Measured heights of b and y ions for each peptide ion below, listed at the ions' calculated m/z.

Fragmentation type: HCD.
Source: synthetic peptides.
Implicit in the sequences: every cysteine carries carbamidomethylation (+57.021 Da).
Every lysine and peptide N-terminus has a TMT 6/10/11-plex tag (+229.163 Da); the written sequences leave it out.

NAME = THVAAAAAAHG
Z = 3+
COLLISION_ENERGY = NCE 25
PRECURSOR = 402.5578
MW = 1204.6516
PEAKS
468.277 = 100 (b2)
319.695 = 53 (b4 2+)
284.176 = 40 (b3 2+)
213.098 = 30 (y2)
568.284 = 29 (y7)
639.321 = 29 (y8)
355.213 = 28 (b5 2+)
234.642 = 26 (b2 2+)
426.250 = 25 (b7 2+)
390.732 = 21 (b6 2+)
461.769 = 15 (b8 2+)
497.247 = 15 (y6)
284.135 = 9 (y3)
355.172 = 7 (y4)
426.210 = 6 (y5)
567.345 = 6 (b3)
331.218 = 4 (b1)
638.382 = 1 (b4)
709.419 = 1 (b5)

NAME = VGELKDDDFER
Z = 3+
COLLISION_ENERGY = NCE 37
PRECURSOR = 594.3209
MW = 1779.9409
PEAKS
665.866 = 100 (b8 2+)
451.230 = 70 (y3)
175.119 = 67 (y1)
608.353 = 37 (b7 2+)
566.257 = 35 (y4)
803.922 = 32 (b10 2+)
681.284 = 27 (y5)
550.839 = 26 (b6 2+)
515.303 = 21 (b3)
726.862 = 20 (y10 2+)
329.239 = 18 (b1)
739.401 = 16 (b9 2+)
493.326 = 12 (b5 2+)
633.830 = 8 (y8 2+)
386.260 = 7 (b2)
1452.717 = 7 (y10)
628.387 = 6 (b4)
796.311 = 4 (y6)
304.162 = 3 (y2)
698.351 = 3 (y9 2+)
226.119 = 2 (y3 2+)
577.288 = 2 (y7 2+)
1395.695 = 2 (y9)

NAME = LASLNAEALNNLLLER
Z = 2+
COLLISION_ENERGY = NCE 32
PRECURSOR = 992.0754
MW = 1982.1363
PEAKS
343.254 = 100 (b1)
414.291 = 80 (b2)
175.119 = 60 (y1)
501.323 = 60 (b3)
728.450 = 60 (b5)
928.530 = 60 (b7)
1055.621 = 60 (y9)
1369.743 = 60 (y12)
1569.859 = 60 (y14)
1640.897 = 60 (y15)
614.407 = 40 (b4)
799.488 = 40 (b6)
999.567 = 40 (b8)
1184.663 = 40 (y10)
1255.700 = 40 (y11)
871.500 = 20 (y7)
984.584 = 20 (y8)
1112.651 = 20 (b9)
1482.828 = 20 (y13)

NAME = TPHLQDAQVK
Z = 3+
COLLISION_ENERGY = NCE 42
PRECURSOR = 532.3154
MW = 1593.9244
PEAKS
283.168 = 100 (b3 2+)
565.330 = 98 (b3)
376.276 = 77 (y1)
331.218 = 75 (b1)
475.344 = 54 (y2)
461.253 = 41 (b6 2+)
674.440 = 24 (y4)
603.403 = 22 (y3)
789.467 = 21 (y5)
339.710 = 14 (b4 2+)
403.740 = 14 (b5 2+)
678.414 = 12 (b4)
428.271 = 11 (b2)
496.772 = 9 (b7 2+)
917.525 = 6 (y6)
921.499 = 3 (b6)
560.801 = 2 (b8 2+)
1030.609 = 2 (y7)
806.472 = 1 (b5)
992.536 = 1 (b7)

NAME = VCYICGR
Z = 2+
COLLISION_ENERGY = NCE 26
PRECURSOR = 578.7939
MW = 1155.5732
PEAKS
828.349 = 100 (y6)
329.239 = 96 (b1)
765.417 = 94 (b4)
925.447 = 53 (b5)
175.119 = 51 (y1)
652.333 = 46 (b3)
982.469 = 21 (b6)
668.318 = 20 (y5)
489.269 = 19 (b2)
232.140 = 13 (y2)
392.171 = 13 (y3)
505.255 = 12 (y4)

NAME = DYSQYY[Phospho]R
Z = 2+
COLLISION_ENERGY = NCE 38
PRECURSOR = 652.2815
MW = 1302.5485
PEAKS
175.119 = 100 (y1)
345.197 = 93 (b1)
723.351 = 83 (b4)
959.366 = 78 (y6)
886.414 = 50 (b5)
508.260 = 37 (b2)
595.292 = 37 (b3)
796.303 = 27 (y5)
1129.444 = 27 (b6)
581.212 = 16 (y3)
418.149 = 14 (y2)
709.271 = 3 (y4)

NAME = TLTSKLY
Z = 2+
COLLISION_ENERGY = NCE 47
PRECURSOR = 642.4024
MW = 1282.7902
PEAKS
331.218 = 100 (b1)
444.302 = 53 (b2)
545.350 = 38 (b3)
632.382 = 14 (b4)
739.455 = 10 (y4)
840.503 = 10 (y5)
495.323 = 8 (b5 2+)
652.423 = 6 (y3)
953.587 = 5 (y6)

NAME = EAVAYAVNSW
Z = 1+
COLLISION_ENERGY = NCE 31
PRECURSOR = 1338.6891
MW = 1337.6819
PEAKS
834.456 = 100 (b6)
763.419 = 88 (b5)
600.355 = 84 (b4)
529.318 = 63 (b3)
933.524 = 44 (b7)
430.250 = 38 (b2)
1047.567 = 22 (b8)
359.213 = 17 (b1)
1134.599 = 8 (b9)
292.129 = 1 (y2)

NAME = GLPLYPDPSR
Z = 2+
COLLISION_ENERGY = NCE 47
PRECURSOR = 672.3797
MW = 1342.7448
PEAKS
359.204 = 100 (y3)
287.192 = 60 (b1)
175.119 = 52 (y1)
400.276 = 40 (b2)
610.413 = 10 (b4)
497.328 = 6 (b3)
262.151 = 5 (y2)
773.476 = 2 (b5)
571.283 = 1 (y5)
944.484 = 1 (y8)

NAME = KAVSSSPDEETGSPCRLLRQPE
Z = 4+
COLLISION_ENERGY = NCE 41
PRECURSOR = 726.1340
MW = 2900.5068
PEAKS
615.858 = 100 (b8 2+)
509.818 = 69 (b6 2+)
245.113 = 56 (y2)
329.736 = 47 (b2 2+)
680.380 = 45 (b9 2+)
836.410 = 36 (y14 2+)
379.270 = 34 (b3 2+)
707.367 = 34 (y12 2+)
466.302 = 33 (b5 2+)
422.786 = 32 (b4 2+)
294.218 = 29 (b1 2+)
744.901 = 23 (b10 2+)
771.888 = 18 (y13 2+)
755.441 = 15 (y6)
942.449 = 14 (y16 2+)
529.273 = 13 (y4)
642.357 = 13 (y5)
587.428 = 12 (b1)
893.923 = 12 (y15 2+)
1072.997 = 11 (y19 2+)
148.060 = 10 (y1)
584.816 = 9 (y9 2+)
1018.630 = 8 (b6)
716.365 = 7 (b16 3+)
658.465 = 6 (b2)
757.534 = 6 (b3)
791.754 = 6 (b18 3+)
628.332 = 5 (y10 2+)
867.452 = 5 (b13 2+)
931.598 = 5 (b5)
1029.481 = 5 (y18 2+)
1158.050 = 5 (y21 2+)
656.843 = 4 (y11 2+)
795.425 = 4 (b11 2+)
823.935 = 4 (b12 2+)
844.566 = 4 (b4)
985.965 = 4 (y17 2+)